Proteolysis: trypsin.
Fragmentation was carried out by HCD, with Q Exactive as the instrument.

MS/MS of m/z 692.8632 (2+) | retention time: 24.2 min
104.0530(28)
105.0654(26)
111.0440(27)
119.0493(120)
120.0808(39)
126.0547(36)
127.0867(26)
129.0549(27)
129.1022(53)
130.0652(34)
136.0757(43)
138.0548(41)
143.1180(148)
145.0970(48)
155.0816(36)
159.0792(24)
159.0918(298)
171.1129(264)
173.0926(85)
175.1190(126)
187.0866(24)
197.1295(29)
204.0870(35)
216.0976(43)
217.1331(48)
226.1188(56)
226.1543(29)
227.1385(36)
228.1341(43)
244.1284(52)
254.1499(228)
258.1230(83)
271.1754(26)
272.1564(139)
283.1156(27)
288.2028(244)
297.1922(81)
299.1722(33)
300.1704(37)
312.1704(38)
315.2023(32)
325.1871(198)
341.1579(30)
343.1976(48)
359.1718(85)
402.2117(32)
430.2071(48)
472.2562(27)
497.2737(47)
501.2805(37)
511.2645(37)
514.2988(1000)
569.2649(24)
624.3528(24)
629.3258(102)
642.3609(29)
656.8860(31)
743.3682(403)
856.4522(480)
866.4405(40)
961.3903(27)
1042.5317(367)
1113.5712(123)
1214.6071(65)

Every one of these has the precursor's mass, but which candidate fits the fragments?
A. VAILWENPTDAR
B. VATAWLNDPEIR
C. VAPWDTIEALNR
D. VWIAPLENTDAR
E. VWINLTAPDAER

Candidate B: VATAWLNDPEIR.

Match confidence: very high
Assignments: 175.1190 = y1 | 288.2028 = y2 | 514.2988 = y4 | 629.3258 = y5 | 743.3682 = y6 | 856.4522 = y7 | 1042.5317 = y8 | 1113.5712 = y9 | 1214.6071 = y10 | 171.1129 = b2 | 343.1976 = b4 | 642.3609 = b6 | 271.1754 = y2-NH3 | 497.2737 = y4-NH3 | 254.1499 = b3-H2O | 325.1871 = b4-H2O | 511.2645 = b5-H2O | 624.3528 = b6-H2O | 143.1180 = a2 | 315.2023 = a4 | 145.0970 = int(AT-CO) | 155.0816 = int(AT-H2O) | 173.0926 = int(AT) | 226.1188 = int(ATA-H2O) | 228.1341 = int(LN) | 244.1284 = int(ATA) | 258.1230 = int(AW) | 300.1704 = int(WL) | 341.1579 = int(TAW-H2O) | 359.1718 = int(TAW) | 430.2071 = int(ATAW) | 472.2562 = int(TAWL) | 159.0918 = Imm-W